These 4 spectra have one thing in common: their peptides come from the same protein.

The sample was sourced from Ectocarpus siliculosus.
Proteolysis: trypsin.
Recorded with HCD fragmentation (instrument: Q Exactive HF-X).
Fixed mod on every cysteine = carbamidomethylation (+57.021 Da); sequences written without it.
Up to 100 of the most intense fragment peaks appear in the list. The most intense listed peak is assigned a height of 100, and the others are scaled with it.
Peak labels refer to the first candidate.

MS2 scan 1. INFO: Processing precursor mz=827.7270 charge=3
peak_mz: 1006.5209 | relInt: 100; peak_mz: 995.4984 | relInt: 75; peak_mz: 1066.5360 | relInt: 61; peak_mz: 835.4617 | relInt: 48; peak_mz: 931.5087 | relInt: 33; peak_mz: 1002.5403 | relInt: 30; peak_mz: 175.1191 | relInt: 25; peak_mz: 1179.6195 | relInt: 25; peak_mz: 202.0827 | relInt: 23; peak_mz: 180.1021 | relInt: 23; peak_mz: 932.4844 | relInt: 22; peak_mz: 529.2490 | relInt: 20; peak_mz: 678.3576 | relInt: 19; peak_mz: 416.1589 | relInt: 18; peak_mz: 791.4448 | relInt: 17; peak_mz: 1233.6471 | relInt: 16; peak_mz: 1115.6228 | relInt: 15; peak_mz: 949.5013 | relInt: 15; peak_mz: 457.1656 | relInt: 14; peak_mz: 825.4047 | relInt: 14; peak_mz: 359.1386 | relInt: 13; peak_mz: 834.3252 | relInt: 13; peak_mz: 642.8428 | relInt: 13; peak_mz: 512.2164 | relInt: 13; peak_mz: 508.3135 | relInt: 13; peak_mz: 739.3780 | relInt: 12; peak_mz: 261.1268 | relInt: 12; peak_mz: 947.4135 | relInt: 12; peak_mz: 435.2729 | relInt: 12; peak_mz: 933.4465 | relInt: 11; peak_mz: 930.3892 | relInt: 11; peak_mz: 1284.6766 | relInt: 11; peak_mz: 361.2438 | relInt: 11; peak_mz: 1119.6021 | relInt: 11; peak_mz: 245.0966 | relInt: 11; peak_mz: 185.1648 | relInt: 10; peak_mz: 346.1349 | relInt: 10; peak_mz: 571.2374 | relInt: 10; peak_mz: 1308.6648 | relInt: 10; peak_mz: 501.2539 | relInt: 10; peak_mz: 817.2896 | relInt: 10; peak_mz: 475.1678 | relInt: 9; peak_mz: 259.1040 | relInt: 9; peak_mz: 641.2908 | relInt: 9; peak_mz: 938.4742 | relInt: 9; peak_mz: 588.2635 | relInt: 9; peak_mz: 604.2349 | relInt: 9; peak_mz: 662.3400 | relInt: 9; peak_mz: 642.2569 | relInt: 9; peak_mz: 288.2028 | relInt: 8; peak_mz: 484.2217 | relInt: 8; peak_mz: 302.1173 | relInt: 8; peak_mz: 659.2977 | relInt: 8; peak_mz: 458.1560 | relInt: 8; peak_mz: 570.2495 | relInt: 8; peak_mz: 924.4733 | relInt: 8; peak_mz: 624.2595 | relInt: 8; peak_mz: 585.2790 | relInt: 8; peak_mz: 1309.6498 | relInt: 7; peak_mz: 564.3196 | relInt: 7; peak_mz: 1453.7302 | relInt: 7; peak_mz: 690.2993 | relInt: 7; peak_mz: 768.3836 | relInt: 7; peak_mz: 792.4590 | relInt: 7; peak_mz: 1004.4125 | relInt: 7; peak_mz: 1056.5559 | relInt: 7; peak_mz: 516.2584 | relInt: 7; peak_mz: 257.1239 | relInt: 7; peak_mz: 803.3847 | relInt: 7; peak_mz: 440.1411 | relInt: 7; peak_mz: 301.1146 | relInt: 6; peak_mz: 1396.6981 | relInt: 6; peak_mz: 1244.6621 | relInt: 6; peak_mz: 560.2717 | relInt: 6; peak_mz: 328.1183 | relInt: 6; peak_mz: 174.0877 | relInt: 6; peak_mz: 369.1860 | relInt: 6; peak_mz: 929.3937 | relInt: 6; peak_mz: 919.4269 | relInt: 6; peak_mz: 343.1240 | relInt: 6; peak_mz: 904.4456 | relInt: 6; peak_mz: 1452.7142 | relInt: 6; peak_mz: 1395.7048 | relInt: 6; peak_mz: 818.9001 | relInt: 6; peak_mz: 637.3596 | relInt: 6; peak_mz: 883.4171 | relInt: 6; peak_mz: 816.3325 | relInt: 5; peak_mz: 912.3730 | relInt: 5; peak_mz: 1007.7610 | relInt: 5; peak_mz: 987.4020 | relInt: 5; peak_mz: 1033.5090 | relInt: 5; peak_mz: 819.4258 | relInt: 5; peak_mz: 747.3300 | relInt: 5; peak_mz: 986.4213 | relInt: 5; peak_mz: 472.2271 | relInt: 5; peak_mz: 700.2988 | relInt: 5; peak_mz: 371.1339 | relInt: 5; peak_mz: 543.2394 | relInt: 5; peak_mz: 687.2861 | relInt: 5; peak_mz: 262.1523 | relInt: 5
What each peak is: y9 at 1006.5209, y7 at 835.4617, y8-NH3 at 932.4844, GPM(+15.99)N internal at 416.1589, y11 at 1233.6471, y8 at 949.5013, PM(+15.99)N internal at 359.1386, b7 at 834.3252, y4 at 508.3135, y13++ at 739.3780, b2 at 261.1268, b8 at 947.4135, b8-NH3 at 930.3892, y3 at 361.2438, y10 at 1119.6021, b6-CH4SO at 641.2908, b5 at 604.2349, GPM(+15.99) internal at 302.1173, b8-H2O at 929.3937, y5 at 637.3596, b8-CH4SO at 883.4171, b7-H2O at 816.3325, b9-NH3 at 987.4020, b9-H2O at 986.4213, b6-H2O at 687.2861
Putative peptide: LM(+15.99)NNDTEIGPM(+15.99)NIGNPTEFTIK
Est. probability: 0.99
Lower-ranked matches: none
Probable co-eluting peptide: NSGSELAGM(+15.99)INEFIR (2+, m/z 827.40): y1 at 175.1191, b2 at 202.0827, b3 at 259.1040, y2 at 288.2028, b4 at 346.1349, y3 at 435.2729, b6 at 588.2635, b7 at 659.2977, y5 at 678.3576, y6 at 791.4448, y7 at 938.4742, y8 at 995.4984, y9 at 1066.5360, y10 at 1179.6195, y11 at 1308.6648, y13 at 1452.7142

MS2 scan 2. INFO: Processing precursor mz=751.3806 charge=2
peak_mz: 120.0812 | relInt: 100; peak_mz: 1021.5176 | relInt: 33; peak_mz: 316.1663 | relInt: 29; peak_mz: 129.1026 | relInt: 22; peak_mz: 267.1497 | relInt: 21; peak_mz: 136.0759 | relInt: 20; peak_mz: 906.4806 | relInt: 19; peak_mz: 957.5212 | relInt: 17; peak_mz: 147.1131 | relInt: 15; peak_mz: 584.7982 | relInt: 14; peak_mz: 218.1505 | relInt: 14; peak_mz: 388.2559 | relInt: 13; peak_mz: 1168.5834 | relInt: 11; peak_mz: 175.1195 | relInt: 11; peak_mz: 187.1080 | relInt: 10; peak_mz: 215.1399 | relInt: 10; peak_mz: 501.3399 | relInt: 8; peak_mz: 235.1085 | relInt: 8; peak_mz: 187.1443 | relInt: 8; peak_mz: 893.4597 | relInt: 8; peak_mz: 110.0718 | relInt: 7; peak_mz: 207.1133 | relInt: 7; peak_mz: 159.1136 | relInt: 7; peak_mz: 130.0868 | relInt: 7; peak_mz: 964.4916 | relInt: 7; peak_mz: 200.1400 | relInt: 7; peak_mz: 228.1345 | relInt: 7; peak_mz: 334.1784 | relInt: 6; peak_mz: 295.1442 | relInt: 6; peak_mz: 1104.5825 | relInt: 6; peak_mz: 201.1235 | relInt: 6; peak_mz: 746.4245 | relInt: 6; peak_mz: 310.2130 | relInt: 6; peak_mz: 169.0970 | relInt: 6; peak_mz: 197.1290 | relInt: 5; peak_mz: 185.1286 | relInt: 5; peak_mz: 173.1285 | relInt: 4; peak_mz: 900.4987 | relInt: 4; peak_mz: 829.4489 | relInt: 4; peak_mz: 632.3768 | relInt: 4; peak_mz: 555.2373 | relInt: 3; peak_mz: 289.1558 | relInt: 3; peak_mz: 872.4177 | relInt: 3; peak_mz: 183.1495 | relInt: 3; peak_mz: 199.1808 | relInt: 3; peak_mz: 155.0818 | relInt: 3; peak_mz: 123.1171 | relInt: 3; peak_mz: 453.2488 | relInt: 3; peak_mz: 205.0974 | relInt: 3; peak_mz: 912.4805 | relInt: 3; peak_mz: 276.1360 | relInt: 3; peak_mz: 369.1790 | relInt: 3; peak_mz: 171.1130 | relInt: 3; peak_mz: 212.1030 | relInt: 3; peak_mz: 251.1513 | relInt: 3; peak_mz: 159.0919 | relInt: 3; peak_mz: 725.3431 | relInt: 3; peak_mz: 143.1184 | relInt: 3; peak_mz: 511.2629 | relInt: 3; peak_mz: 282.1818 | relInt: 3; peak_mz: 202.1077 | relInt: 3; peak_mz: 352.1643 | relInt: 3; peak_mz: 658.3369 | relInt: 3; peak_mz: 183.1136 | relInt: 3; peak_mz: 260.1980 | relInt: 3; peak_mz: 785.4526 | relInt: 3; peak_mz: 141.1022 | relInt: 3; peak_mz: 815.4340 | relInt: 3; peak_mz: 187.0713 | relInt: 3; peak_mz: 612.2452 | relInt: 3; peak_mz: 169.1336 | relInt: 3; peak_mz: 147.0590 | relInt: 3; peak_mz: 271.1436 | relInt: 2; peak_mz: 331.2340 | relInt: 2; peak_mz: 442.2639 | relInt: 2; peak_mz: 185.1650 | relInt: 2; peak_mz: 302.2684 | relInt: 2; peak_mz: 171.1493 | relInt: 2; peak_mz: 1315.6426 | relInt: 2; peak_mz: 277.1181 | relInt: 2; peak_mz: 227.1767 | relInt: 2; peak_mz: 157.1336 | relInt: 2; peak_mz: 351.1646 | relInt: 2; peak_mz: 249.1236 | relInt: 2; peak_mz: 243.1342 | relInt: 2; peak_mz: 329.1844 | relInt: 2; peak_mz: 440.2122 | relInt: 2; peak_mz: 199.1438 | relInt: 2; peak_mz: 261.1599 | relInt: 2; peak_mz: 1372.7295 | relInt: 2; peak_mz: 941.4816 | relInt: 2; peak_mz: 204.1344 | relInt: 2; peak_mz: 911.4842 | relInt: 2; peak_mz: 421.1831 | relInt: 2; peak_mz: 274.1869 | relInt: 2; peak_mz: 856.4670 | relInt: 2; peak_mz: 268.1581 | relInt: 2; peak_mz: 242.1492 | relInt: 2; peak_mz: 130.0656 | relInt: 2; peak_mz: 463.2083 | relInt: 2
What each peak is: immonium F at 120.0812, y10 at 1021.5176, b3-H2O at 316.1663, y1-H2O at 129.1026, FF-CO internal at 267.1497, y10-CH4SO at 957.5212, y1 at 147.1131, y11++ at 584.7982, y2 at 218.1505, y4 at 388.2559, y11 at 1168.5834, b2 at 187.1080, y5 at 501.3399, SF internal at 235.1085, y8 at 893.4597, SF-CO internal at 207.1133, a2 at 159.1136, y1-NH3 at 130.0868, y9 at 964.4916, y2-H2O at 200.1400, b3 at 334.1784, FF internal at 295.1442, y11-CH4SO at 1104.5825, y2-NH3 at 201.1235, y7 at 746.4245, b2-H2O at 169.0970, LA internal at 185.1286, y9-CH4SO at 900.4987, y6 at 632.3768, FG internal at 205.0974, FGA internal at 276.1360, LG internal at 171.1130, LG-CO internal at 143.1184, y10++ at 511.2629, FFG internal at 352.1643, y12++ at 658.3369, y3 at 331.2340, LA-CO internal at 157.1336, GLA internal at 242.1492
Putative peptide: VSFFGAM(+15.99)NMLGLAK
Est. probability: 0.99
Lower-ranked matches: none

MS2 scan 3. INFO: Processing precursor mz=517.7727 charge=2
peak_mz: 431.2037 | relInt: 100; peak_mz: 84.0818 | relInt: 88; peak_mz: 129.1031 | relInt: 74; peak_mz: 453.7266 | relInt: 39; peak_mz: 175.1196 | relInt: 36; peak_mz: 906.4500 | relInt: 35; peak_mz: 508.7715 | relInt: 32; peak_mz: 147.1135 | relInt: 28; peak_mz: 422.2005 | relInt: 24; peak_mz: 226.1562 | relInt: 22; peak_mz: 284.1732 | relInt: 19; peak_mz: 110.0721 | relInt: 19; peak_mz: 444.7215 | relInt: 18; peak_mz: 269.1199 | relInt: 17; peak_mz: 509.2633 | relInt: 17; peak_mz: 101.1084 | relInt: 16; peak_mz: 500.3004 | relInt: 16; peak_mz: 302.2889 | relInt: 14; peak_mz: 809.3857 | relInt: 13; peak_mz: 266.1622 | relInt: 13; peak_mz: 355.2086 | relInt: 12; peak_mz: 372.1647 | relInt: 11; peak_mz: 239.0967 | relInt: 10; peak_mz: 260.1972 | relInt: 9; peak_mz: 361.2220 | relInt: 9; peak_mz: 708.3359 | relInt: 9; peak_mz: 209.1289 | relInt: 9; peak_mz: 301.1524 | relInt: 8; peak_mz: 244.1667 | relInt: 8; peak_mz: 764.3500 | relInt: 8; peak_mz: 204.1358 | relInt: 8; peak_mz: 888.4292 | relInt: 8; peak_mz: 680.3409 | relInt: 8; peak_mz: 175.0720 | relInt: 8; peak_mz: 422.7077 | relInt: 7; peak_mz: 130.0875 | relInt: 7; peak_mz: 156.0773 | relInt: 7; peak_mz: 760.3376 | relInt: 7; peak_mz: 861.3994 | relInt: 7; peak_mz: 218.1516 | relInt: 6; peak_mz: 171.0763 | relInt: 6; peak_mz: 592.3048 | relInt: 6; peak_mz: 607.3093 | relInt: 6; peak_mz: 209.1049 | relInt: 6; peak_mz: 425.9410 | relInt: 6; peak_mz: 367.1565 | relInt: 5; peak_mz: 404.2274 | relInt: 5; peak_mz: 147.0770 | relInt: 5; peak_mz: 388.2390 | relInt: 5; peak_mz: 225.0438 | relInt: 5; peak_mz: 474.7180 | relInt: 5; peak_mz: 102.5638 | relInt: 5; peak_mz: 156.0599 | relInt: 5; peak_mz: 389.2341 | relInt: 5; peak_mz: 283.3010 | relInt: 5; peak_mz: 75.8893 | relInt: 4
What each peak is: immonium K-NH3 at 84.0818, y1-H2O at 129.1031, y8++ at 453.7266, y8 at 906.4500, parent-H2O++ at 508.7715, y1 at 147.1135, b2 at 226.1562, y2 at 284.1732, immonium H at 110.0721, b8++ at 444.7215, parent-NH3++ at 509.2633, a1 at 101.1084, y7 at 809.3857, y2-H2O at 266.1622, y3 at 355.2086, y6 at 708.3359, b2-NH3 at 209.1289, b8 at 888.4292, b6 at 680.3409, y1-NH3 at 130.0875
Putative peptide: KPTTHDAHK
Est. probability: 0.99
Lower-ranked matches: none

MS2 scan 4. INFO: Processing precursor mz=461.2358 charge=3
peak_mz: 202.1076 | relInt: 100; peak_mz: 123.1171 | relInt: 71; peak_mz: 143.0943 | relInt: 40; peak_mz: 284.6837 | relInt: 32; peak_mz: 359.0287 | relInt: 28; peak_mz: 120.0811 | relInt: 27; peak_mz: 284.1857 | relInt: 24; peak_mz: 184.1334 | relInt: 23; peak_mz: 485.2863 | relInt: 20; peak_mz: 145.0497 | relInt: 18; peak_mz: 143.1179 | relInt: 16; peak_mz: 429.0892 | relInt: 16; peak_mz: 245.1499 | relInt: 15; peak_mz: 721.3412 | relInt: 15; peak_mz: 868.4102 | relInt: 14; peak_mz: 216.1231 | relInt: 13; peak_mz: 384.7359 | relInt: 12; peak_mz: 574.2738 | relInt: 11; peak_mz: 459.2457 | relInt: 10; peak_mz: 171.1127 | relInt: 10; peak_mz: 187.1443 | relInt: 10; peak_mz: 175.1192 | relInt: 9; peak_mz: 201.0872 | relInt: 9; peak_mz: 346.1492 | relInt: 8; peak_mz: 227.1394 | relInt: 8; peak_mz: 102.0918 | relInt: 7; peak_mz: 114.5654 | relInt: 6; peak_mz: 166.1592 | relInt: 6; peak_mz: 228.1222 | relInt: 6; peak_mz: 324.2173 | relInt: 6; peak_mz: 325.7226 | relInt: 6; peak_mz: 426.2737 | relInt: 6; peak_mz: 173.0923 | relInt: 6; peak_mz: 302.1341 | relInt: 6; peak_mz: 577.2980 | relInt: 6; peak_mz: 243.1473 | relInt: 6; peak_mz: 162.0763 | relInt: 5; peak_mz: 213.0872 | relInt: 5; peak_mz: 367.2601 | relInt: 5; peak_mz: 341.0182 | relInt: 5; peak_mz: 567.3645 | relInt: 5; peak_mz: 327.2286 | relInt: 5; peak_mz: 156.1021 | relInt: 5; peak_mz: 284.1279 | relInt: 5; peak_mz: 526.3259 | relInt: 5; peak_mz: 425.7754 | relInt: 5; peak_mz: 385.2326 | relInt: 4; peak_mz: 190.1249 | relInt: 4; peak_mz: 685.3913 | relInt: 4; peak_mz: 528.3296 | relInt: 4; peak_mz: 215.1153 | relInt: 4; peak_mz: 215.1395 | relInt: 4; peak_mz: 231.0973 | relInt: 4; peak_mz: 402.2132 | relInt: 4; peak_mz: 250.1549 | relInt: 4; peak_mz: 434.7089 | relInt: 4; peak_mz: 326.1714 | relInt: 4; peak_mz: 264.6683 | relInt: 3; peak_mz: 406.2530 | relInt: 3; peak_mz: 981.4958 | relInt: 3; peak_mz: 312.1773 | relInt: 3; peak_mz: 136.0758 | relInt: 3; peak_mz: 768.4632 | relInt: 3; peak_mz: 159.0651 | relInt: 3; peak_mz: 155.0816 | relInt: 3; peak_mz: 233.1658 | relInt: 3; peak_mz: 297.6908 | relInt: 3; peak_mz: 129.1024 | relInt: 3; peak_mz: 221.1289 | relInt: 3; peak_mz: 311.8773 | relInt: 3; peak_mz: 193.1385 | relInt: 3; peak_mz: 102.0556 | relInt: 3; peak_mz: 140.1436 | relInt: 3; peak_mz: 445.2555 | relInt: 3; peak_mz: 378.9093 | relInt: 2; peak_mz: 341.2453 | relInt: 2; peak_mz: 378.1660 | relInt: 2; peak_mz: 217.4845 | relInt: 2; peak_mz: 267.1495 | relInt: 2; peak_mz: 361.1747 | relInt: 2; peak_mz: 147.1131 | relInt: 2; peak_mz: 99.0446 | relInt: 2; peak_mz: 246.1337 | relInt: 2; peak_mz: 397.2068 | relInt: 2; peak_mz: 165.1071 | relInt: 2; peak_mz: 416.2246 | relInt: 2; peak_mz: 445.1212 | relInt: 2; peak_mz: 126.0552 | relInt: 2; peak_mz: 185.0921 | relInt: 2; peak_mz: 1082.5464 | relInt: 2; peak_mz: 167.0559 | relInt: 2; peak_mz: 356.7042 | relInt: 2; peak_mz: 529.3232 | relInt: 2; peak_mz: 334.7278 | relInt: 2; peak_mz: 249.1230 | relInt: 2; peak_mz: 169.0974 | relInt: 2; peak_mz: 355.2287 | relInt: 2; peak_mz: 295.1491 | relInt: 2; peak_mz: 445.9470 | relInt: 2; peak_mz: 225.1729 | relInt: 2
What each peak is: immonium F at 120.0811, a2 at 143.1179, y5 at 721.3412, y6 at 868.4102, y4 at 574.2738, y3 at 459.2457, b2 at 171.1127, y1 at 175.1192, y6++ at 434.7089, y7 at 981.4958, y2 at 312.1773, immonium E at 102.0556, y5++ at 361.1747, y8 at 1082.5464, y2-NH3 at 295.1491
Putative peptide: VAETLFFDFHR
Est. probability: 0.99
Lower-ranked matches: none

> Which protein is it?
UDP-glucuronic acid decarboxylase 1 (Esi_0915_0001, D7G8T6).

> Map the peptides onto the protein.
VSFFGAMNMLGLAK (18-31), VAETLFFDFHR (77-87), LMNNDTEIGPMNIGNPTEFTIK (152-173), KPTTHDAHK (242-250).

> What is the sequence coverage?
20%, that is 56 of 275 residues.